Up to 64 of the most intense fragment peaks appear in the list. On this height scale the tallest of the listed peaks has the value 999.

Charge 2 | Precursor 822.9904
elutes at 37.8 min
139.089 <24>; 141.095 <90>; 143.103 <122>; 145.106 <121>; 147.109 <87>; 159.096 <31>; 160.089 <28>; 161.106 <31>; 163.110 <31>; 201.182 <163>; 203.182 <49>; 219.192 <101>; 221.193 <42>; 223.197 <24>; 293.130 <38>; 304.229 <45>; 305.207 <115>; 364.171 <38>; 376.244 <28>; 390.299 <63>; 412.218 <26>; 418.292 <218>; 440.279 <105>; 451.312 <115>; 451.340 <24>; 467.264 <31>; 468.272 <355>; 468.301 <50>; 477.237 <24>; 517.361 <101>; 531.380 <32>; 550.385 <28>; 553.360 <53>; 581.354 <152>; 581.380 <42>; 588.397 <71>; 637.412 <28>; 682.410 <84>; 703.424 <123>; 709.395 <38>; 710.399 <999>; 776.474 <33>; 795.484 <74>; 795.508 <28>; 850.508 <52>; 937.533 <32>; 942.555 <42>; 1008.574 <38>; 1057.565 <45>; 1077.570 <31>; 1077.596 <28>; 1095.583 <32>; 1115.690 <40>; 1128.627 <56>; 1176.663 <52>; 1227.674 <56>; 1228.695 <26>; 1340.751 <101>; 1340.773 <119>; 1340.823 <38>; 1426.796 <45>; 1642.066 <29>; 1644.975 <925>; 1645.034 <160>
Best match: (+304.21)-IVADFSASVK(+304.21) (prob. 0.99)
Modified residues: an iTRAQ 8-plex tag on the N-terminus and an iTRAQ 8-plex tag on K10; Calculated monoisotopic mass: 1643.9708 Da; Error: -2.8 ppm; Share of listed intensity explained: 36%; Protein's organism: Mus musculus; Observed mass: 1643.966 Da
Assignments: 451.312 is y1; 550.385 is y2; 637.412 is y3; 795.484 is y5; 942.555 is y6; 1057.565 is y7; 1128.627 is y8; 1227.674 is y9; 418.292 is b1; 517.361 is b2; 588.397 is b3; 703.424 is b4; 850.508 is b5; 937.533 is b6; 1008.574 is b7; 1095.583 is b8; 1077.596 is b8-H2O; 1176.663 is b9-H2O; 390.299 is a1; 1644.975 is p

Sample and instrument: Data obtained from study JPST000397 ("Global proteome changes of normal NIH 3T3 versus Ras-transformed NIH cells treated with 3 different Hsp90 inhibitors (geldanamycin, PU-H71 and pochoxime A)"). Sample from Mus musculus. The sample: material: cultured fibroblast cells; time: 24 h treatment; medium: DMEM with 10% fetal bovine serum; mixed in run: normal NIH-3T3 and Ras-transformed NIH-3T3 cells treated with vehicle (DMSO), geldanamycin, PU-H71 or pochoxime A. Cleaved with trypsin. Run on TripleTOF 5600.